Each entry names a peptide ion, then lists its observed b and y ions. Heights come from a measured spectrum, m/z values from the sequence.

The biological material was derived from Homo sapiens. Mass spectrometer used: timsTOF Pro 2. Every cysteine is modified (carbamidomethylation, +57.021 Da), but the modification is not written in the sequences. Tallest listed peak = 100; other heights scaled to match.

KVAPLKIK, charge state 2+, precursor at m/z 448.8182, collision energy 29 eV
260.197 : 58 <y_2>
299.208 : 76 <b_3>
388.292 : 27 <y_3>
396.261 : 45 <b_4>
501.376 : 37 <y_4>
509.345 : 100 <b_5>
598.429 : 51 <y_5>
637.440 : 11 <b_6>
669.466 : 39 <y_6>
768.534 : 53 <y_7>

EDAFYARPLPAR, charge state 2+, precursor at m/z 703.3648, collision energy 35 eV
245.077 : 39 <b_2>
316.114 : 61 <b_3>
343.209 : 91 <y_3>
456.293 : 78 <y_4>
463.182 : 83 <b_4>
553.346 : 100 <y_5>
626.246 : 66 <b_5>
697.283 : 39 <b_6>
1063.521 : 38 <b_9>
1160.573 : 59 <b_10>
1161.653 : 16 <y_10>
1231.611 : 31 <b_11>

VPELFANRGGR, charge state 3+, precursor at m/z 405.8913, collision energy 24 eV
289.162 : 15 <y_3>
315.675 : 23 <y_6++>
326.171 : 7 <b_3>
389.209 : 87 <y_7++>
445.751 : 100 <y_8++>
492.767 : 13 <b_9++>
510.273 : 54 <y_9++>
558.799 : 56 <y_10++>
559.306 : 17 <y_5>
630.343 : 7 <y_6>
777.411 : 7 <y_7>
890.495 : 7 <y_8>

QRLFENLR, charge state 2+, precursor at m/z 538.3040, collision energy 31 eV
531.289 : 34 <y_4>
545.319 : 100 <b_4>
674.362 : 37 <b_5>
678.357 : 92 <y_5>
788.405 : 77 <b_6>
791.441 : 69 <y_6>
901.489 : 74 <b_7>